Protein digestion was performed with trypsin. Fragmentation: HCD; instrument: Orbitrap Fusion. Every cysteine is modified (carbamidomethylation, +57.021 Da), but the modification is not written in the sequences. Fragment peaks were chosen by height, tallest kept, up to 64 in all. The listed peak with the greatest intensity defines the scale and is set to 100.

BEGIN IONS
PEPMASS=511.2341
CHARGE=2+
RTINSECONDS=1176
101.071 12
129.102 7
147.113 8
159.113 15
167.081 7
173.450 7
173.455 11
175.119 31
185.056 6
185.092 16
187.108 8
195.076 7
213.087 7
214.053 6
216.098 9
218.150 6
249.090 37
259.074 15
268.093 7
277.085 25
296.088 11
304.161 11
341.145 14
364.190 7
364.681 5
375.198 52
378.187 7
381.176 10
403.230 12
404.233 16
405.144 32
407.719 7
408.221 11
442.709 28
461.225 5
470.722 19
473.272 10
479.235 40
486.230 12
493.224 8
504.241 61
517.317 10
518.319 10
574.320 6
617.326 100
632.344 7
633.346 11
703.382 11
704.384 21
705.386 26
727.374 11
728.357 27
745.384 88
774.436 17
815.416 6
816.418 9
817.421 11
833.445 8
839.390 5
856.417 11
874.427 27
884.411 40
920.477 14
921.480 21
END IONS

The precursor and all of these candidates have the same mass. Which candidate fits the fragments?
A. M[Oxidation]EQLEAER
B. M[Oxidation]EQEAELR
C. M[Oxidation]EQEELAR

Answer: A
For the b and y ions, the match counts are 9 for A, 6 for B and 6 for C.

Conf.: 0.99
Peak assignments: 101.071 Q immonium; 175.119 y1; 213.087 b2-CH4SO; 249.090 a2; 259.074 b2-H2O; 277.085 b2; 304.161 y2; 341.145 b3-CH4SO; 364.190 y6-H2O++; 364.681 y6-NH3++; 375.198 y3; 405.144 b3; 479.235 prec-CH4SO++; 486.230 y4-H2O; 504.241 y4; 617.326 y5; 727.374 y6-H2O; 728.357 y6-NH3; 745.384 y6; 856.417 y7-H2O; 874.427 y7